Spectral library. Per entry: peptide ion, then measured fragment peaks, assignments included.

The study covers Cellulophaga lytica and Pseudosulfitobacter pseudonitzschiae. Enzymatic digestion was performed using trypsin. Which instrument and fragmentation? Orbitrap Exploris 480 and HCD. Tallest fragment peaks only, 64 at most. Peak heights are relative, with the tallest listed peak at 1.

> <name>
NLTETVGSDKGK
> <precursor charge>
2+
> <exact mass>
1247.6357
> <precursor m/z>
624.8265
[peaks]
{110.072, 0.062}
{124.880, 0.053}
{129.102, 0.403} y1-H2O+
{130.066, 0.051}
{131.909, 0.054}
{136.076, 0.089}
{147.114, 0.175} y1+
{173.093, 0.065}
{175.120, 0.113}
{183.114, 0.101}
{186.126, 0.205} y2-H2O+
{200.139, 0.882} a2+
{204.135, 0.083} y2+
{228.134, 0.326} b2+
{239.118, 0.064}
{310.177, 0.126}
{311.176, 0.162} b3-H2O+
{315.166, 0.069}
{315.210, 0.059}
{329.182, 0.138} b3+
{332.231, 0.128} y3+
{382.194, 0.178}
{396.219, 0.069} y8++
{407.230, 0.085}
{460.218, 0.063}
{502.262, 0.137} y10-H2O++
{511.267, 0.185} y10++
{567.810, 0.114} y11++
{572.803, 0.145}
{580.313, 0.062}
{586.616, 0.060}
{591.310, 0.505} y6+
{606.339, 0.160}
{607.318, 0.239}
{615.829, 0.324} parent-H2O++
{690.385, 0.156} y7+
{750.327, 0.066}
{791.423, 0.328} y8+
{805.434, 0.177}
{902.466, 0.108} y9-H2O+
{920.465, 0.403} y9+
{921.484, 0.108}
{933.539, 0.090}
{948.522, 0.109}
{1003.500, 0.120} y10-H2O+
{1021.517, 1.000} y10+
{1034.580, 0.065}
{1035.566, 0.094}
{1101.493, 0.071}
Assignment confidence: firm

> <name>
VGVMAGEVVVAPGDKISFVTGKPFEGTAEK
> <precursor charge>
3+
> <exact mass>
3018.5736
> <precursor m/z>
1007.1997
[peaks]
{129.102, 0.074} a2+
{211.144, 0.083}
{256.166, 0.380} b3+
{288.137, 0.090} int GVM
{294.181, 0.068}
{311.208, 0.089}
{327.203, 0.104}
{357.173, 0.070}
{359.172, 0.271}
{385.208, 0.069} int GEVV
{387.210, 0.081} b4+
{389.150, 0.073} int MAGE
{398.204, 0.128} int PGDK
{430.248, 0.146} a5+
{456.245, 0.102}
{458.243, 0.145} b5+
{488.214, 0.083}
{505.263, 0.115} y5+
{513.266, 0.073}
{545.240, 0.101}
{555.314, 0.086}
{587.285, 0.083}
{612.333, 0.071}
{616.311, 0.104} a7+
{626.291, 0.078} b7-H2O+
{644.308, 0.382} b7+
{678.382, 0.148}
{686.360, 0.064}
{715.383, 0.088} a8+
{743.377, 0.395} b8+
{756.386, 0.063}
{842.444, 0.237} b9+
{844.458, 0.133}
{869.977, 0.086} y16++
{876.968, 0.071}
{878.429, 0.543} y8+
{941.518, 0.084} b10+
{995.516, 0.080} y19-H2O++
{998.517, 0.100}
{999.010, 0.139}
{1004.525, 1.000} y19++
{1012.549, 0.071} b11+
{1040.047, 0.756} y20++
{1041.029, 0.242}
{1063.543, 0.151} y10+
{1089.583, 0.739} y21++
{1120.601, 0.151}
{1130.613, 0.105} y22-NH3++
{1139.114, 0.846} y22++
{1140.587, 0.071}
{1164.592, 0.233} y11+
{1188.647, 0.471} y23++
{1235.627, 0.176}
{1253.172, 0.177} y24++
{1263.658, 0.108} y12+
{1281.682, 0.706} y25++
{1317.203, 0.429} y26++
{1348.714, 0.174}
{1382.726, 0.124} y27++
{1410.747, 0.067} y13+
{1447.782, 0.080}
{1497.767, 0.149} y14+
{1511.770, 0.075}
{1610.837, 0.066} y15+
Assignment confidence: firm

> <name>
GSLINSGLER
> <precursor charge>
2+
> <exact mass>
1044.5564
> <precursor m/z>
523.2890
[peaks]
{102.055, 0.050} imm(E)
{104.053, 0.076}
{110.071, 0.165}
{117.066, 0.047} a2+
{120.081, 0.106}
{129.102, 0.558}
{130.087, 0.044}
{136.076, 0.148}
{143.118, 0.056}
{145.061, 0.076} b2+
{147.113, 0.049}
{155.118, 0.035}
{172.116, 0.041}
{173.128, 0.105}
{175.119, 0.124} y1+
{197.166, 0.048}
{199.181, 0.083}
{200.140, 0.043}
{201.123, 0.107}
{204.135, 0.036}
{215.140, 0.037}
{217.137, 0.113}
{226.120, 0.049}
{228.135, 0.058}
{232.141, 0.243}
{240.134, 0.369} b3-H2O+
{242.187, 0.048}
{258.145, 0.151} b3+
{303.628, 0.034}
{323.132, 0.055}
{347.168, 0.159}
{373.656, 0.039}
{401.716, 0.039}
{447.756, 0.038}
{462.194, 0.096}
{474.268, 0.125} y4+
{475.280, 0.040}
{499.292, 0.046}
{519.216, 0.288}
{533.268, 0.061}
{542.310, 0.036}
{547.317, 0.048}
{556.319, 0.046}
{561.299, 0.268} y5+
{605.333, 0.064}
{606.245, 0.174}
{613.840, 0.335}
{629.437, 0.040}
{645.258, 0.090}
{649.377, 0.039}
{649.880, 0.039}
{657.335, 0.038} y6-H2O+
{658.316, 0.112} y6-NH3+
{663.268, 0.325}
{675.343, 1.000} y6+
{746.301, 0.055}
{764.320, 0.077}
{771.406, 0.063} y7-NH3+
{783.431, 0.041}
{788.428, 0.485} y7+
{844.371, 0.064}
{901.512, 0.053} y8+
{915.432, 0.099}
{985.496, 0.123}
Assignment confidence: firm

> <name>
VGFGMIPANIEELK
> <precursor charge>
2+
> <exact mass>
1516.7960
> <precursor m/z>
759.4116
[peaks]
{101.503, 0.037}
{104.053, 0.043} imm(M)
{120.081, 0.190} imm(F)
{129.102, 0.159} a2+
{136.076, 0.098}
{147.113, 0.063} y1+
{169.134, 0.047}
{175.119, 0.032}
{205.098, 0.026} int GF
{217.137, 0.063}
{226.118, 0.031}
{230.114, 0.035}
{244.130, 0.039}
{260.198, 0.038} y2+
{262.120, 0.054} int GFG
{283.141, 0.029} int PAN
{317.162, 0.057}
{336.138, 0.056} int FGM
{361.191, 0.040} b4+
{393.160, 0.086} int GFGM
{404.199, 0.024}
{416.230, 0.103}
{429.253, 0.048}
{430.246, 0.031}
{457.255, 0.034} y8++
{464.233, 0.070} a5+
{470.296, 0.026}
{478.249, 0.039}
{492.226, 0.095} b5+
{506.245, 0.064}
{518.285, 0.039} y4+
{525.268, 0.036} int PANIE
{529.316, 0.036}
{560.293, 0.030}
{577.318, 0.085} a6+
{587.302, 0.025} b6-H2O+
{605.314, 0.028} b6+
{631.367, 0.035} y5+
{637.330, 0.036}
{638.342, 0.031}
{654.309, 0.071} int PANIEE
{745.411, 0.037} y6+
{750.378, 0.033}
{766.373, 0.045}
{767.388, 0.122}
{811.420, 0.067}
{816.453, 0.034} y7+
{847.487, 0.024}
{857.544, 0.026}
{879.456, 0.044}
{880.461, 0.063}
{883.944, 0.037}
{913.501, 1.000} y8+
{924.504, 0.079}
{934.536, 0.027}
{960.506, 0.043}
{1023.573, 0.035}
{1026.583, 0.173} y9+
{1042.542, 0.041}
{1043.526, 0.100}
{1157.630, 0.051} y10+
{1171.589, 0.029}
{1214.641, 0.111} y11+
{1272.647, 0.058}
Assignment confidence: good

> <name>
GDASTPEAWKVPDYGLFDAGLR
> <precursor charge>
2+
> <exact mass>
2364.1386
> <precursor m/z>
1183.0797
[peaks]
{129.102, 0.051}
{131.458, 0.042}
{131.501, 0.032}
{131.514, 0.067}
{135.962, 0.034}
{136.075, 0.046} imm(Y)
{175.119, 0.032} y1+
{244.093, 0.052} b3+
{249.161, 0.033}
{298.141, 0.092} int PEA
{369.141, 0.027}
{392.184, 0.035}
{414.162, 0.085} b5-H2O+
{416.262, 0.290} y4+
{432.175, 0.039} b5+
{456.228, 0.050}
{484.219, 0.076} int PEAW
{520.242, 0.026}
{612.313, 0.130} y11++
{693.272, 0.030}
{711.273, 0.026}
{711.391, 0.054}
{729.305, 0.070} b8+
{848.468, 0.050} y8+
{879.358, 0.029}
{897.373, 0.068} b9-H2O+
{915.390, 0.075} b9+
{967.490, 0.259} y17++
{970.496, 0.042}
{971.524, 0.028}
{972.554, 0.026}
{1011.528, 0.217} y9+
{1018.013, 0.030} y18++
{1018.530, 0.052}
{1043.485, 0.037} b10+
{1052.858, 0.040}
{1062.039, 0.027}
{1091.205, 0.039}
{1097.070, 0.106} y20++
{1097.556, 0.204}
{1098.033, 0.075}
{1114.562, 0.033} a11+
{1124.547, 0.067} b11-H2O+
{1126.556, 0.031} y10+
{1142.550, 0.379} b11+
{1161.062, 0.033}
{1161.577, 0.040}
{1165.076, 0.037}
{1165.572, 0.068}
{1173.627, 0.033}
{1174.067, 0.040} parent-H2O++
{1174.583, 0.121} parent-NH3++
{1177.240, 0.037}
{1223.606, 1.000} y11+
{1322.680, 0.280} y12+
{1354.622, 0.063} b13+
{1355.651, 0.055}
{1393.172, 0.028}
{1450.777, 0.159} y13+
{1464.718, 0.067}
{1636.850, 0.113} y14+
{1707.859, 0.027} y15+
{1933.983, 0.044} y17+
{1934.979, 0.064} y17+ isotope
Assignment confidence: firm